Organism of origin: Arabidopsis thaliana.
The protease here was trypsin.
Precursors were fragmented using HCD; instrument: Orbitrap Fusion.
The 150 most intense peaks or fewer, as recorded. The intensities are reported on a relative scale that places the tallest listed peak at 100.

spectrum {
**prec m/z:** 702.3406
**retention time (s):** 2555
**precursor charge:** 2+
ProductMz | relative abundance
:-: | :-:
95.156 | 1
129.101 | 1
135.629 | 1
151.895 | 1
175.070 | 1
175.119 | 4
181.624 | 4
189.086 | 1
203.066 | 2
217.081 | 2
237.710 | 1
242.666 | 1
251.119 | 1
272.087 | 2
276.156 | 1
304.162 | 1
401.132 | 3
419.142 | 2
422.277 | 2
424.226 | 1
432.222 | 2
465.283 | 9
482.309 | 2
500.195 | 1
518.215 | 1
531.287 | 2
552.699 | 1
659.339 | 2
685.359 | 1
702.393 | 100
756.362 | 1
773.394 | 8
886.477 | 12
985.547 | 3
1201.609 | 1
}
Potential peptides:
#1 SDSEVLNQVQER (99%)
Mods: none
Calculated mass: 1402.6688 Da
Error: -1.6 ppm
Matched intensity: 29%
Neutral mass: 1402.667 Da
Specificity: one end was not made by the enzyme
Order not shown by the fragments: S1-D2, S3-E4
Assignments:
m/z 175.070: a2
m/z 175.119: y1
m/z 189.086: int(SE-CO)
m/z 203.066: b2
m/z 217.081: int(SE)
m/z 272.087: b3-H2O
m/z 304.162: y2
m/z 401.132: b4-H2O
m/z 419.142: b4
m/z 432.222: y3
m/z 500.195: b5-H2O
m/z 518.215: b5
m/z 531.287: y4
m/z 659.339: y5
m/z 756.362: y6-NH3
m/z 773.394: y6
m/z 886.477: y7
m/z 985.547: y8
m/z 1201.609: y10